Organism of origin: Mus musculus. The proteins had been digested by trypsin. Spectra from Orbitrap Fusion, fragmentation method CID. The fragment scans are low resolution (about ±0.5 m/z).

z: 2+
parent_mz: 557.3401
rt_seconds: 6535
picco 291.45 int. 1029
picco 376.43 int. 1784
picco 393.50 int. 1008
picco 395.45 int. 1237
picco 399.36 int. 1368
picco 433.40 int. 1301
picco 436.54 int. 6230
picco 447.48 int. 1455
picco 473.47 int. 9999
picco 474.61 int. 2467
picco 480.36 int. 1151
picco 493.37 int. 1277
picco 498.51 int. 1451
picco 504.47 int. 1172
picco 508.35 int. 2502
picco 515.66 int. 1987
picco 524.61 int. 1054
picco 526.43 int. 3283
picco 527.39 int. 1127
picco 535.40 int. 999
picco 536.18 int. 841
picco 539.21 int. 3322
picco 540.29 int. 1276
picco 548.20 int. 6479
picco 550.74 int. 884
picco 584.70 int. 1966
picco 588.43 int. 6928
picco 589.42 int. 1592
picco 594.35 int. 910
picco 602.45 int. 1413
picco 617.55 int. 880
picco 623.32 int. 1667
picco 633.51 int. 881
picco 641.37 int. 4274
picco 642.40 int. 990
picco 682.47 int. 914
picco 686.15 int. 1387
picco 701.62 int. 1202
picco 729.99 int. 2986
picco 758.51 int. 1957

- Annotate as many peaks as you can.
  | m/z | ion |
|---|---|
| 376.43 | y1 +K[TMT6plex] |
| 473.47 | y2 +P |
| 588.43 | y3 +D |
| 701.62 | y4 +L |
| 758.51 | y5 +G |
| 436.54 | y6(2+) +L |
| 526.43 | b5 |
| 641.37 | b6 +D |
| 508.35 | b5-H2O |
| 623.32 | b6-H2O |
| 548.20 | prec-H2O(2+) |
| 474.61 | y2 13C |
| 527.39 | b5 13C |
| 589.42 | y3 13C |
| 642.40 | b6 13C |

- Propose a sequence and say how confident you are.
  EILGLDPK[TMT6plex]
Reliability: near certain, 99%
Not ruled out: none

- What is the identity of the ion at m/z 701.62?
  m/z 701.62 is identified as y4, representing the last 4 residues (LDPK), charge 1+.